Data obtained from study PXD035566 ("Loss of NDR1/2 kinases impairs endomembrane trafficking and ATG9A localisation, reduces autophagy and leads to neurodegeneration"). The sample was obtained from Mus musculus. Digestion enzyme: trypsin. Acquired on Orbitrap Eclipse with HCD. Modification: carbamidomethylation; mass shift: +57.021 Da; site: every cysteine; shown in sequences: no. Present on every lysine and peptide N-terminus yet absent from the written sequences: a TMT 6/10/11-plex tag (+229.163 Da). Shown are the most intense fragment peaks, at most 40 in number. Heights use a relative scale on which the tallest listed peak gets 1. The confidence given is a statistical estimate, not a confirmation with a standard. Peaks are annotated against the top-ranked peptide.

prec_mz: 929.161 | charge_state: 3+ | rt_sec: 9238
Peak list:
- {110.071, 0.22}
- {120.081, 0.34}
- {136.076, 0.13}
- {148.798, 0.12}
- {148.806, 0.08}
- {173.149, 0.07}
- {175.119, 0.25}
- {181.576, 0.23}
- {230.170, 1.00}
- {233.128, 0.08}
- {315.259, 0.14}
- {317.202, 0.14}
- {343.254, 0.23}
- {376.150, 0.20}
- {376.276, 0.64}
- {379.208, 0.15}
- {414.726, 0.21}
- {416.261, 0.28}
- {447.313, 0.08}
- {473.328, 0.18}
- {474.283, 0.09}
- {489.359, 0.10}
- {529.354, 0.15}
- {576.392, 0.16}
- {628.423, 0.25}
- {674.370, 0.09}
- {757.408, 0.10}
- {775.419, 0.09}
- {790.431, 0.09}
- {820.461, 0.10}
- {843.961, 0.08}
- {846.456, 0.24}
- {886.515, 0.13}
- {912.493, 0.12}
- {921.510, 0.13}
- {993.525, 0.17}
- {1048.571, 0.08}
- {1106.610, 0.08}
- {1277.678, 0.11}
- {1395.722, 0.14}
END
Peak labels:
120.081: imm(F)
136.076: imm(Y)
230.170: tag ion
317.202: b1
376.150: int. PYD
376.276: y1
489.359: y2
576.392: y3
674.370: b4
757.408: b5-H2O
775.419: b5
820.461: y5
846.456: b6
921.510: y6
993.525: b7
1106.610: b8
1277.678: b10
1395.722: y10
Proposed peptides:
  SPPYTAFLGNLPYDVTEDSIK | 99%
Modifications: only the fixed ones | Theoretical neutral mass: 2784.4628 Da | Intensity explained: 54% | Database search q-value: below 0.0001 | Protein: Eukaryotic translation initiation factor 4B (Eif4b, Q8BGD9) | Protein positions: 93-113 | Neutral mass: 2784.461 Da